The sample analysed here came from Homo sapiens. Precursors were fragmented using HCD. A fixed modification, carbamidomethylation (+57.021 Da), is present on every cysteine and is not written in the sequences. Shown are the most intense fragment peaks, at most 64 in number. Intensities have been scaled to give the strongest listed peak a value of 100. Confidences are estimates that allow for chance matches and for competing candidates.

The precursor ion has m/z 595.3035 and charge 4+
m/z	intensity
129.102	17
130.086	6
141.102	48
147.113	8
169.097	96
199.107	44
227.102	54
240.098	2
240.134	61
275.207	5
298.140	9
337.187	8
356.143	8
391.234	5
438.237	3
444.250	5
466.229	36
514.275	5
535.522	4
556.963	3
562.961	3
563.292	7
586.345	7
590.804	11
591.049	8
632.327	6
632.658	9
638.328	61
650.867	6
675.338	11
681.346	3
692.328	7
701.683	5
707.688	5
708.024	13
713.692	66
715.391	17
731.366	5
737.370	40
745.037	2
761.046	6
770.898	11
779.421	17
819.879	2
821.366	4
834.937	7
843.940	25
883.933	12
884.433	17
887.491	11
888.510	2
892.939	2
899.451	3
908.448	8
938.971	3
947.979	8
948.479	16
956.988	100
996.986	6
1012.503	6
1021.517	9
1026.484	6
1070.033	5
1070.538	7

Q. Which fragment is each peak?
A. 147.113 y1 +K, 275.207 y2 +K, 887.491 y8, 444.250 y8++, 586.345 y10++ +RK, 391.234 y10+++, 650.867 y11++ +E, 715.391 y12++ +E, 779.421 y13++ +Q, 843.940 y14++ +E, 562.961 y14+++, 956.988 y16++ +PE, 638.328 y16+++, 1021.517 y17++ +E, 681.346 y17+++, 1070.033 y18++ +P, 713.692 y18+++, 535.522 y18++++, 737.370 y19+++ +A, 761.046 y20+++ +A, 169.097 b2 +PA, 240.134 b3 +A, 337.187 b4 +P, 466.229 b5 +E, 692.328 b7 +PE, 821.366 b8 +E, 129.102 y1-H2O, 130.086 y1-NH3, 770.898 y13-NH3++, 834.937 y14-H2O++, 899.451 y15-H2O++, 947.979 y16-H2O++, 948.479 y16-NH3++, 1012.503 y17-H2O++, 141.102 a2, 438.237 a5, 590.804 precursor-H2O++++, 591.049 precursor-NH3++++, 199.107 int PE-CO, 227.102 int PE, 298.140 int APE, 356.143 int EPE, 1070.538 y18++ iso1

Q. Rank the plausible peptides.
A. {"PAAPEPEEQEERKPSATQQKK": "99%"}